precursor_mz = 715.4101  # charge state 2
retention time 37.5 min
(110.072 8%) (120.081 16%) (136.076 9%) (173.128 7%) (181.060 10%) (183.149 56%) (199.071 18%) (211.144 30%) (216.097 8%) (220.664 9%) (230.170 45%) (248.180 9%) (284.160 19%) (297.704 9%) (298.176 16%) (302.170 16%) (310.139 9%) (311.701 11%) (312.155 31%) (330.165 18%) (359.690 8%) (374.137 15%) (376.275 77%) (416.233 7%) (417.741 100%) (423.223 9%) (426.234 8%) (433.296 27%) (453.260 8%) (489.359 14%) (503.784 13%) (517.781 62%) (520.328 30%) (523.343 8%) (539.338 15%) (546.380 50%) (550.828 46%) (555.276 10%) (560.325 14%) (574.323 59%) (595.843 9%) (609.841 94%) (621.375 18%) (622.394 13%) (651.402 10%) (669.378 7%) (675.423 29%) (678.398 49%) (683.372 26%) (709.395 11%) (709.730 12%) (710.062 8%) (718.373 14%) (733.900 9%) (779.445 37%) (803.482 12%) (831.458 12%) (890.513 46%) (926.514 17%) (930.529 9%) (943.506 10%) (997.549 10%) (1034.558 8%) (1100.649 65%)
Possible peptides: {"(+42.01)-SSIPISQEGLK(+229.16)": 0.99}
Modified residues: acetylation on the N-terminus and a TMT 6/10/11-plex tag on K11
Formula: C60[13C]4H109N14[15N]O21
Precursor error: +2.1 ppm
Explained intensity: 34%
Bond coverage: 7 of 10
Annotated peaks: y1 +K(+229.16) 376.28 | y2 +L 489.36 | y3 +G 546.38 | y4 +E 675.42 | y5 +Q 803.48 | y6 +S 890.51 | y8 +PI 1100.65 | y8(2+) 550.83 | b3 +(+42.01)-SSI 330.17 | b2-H2O 199.07 | b3-H2O 312.16 | a3 302.17 | internal SIP 298.18 | internal PISQ 426.23 | internal PISQE 555.28 | intact tag 230.17

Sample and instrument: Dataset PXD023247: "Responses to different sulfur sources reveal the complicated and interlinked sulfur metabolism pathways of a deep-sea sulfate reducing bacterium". The biological source of the sample is Oceanidesulfovibrio marinus. Experimental condition: run type: fraction series; strain: CS1; material: cells. Proteolysis was carried out with trypsin. The mass spectrometer used was Q Exactive Plus, with HCD as the fragmentation method.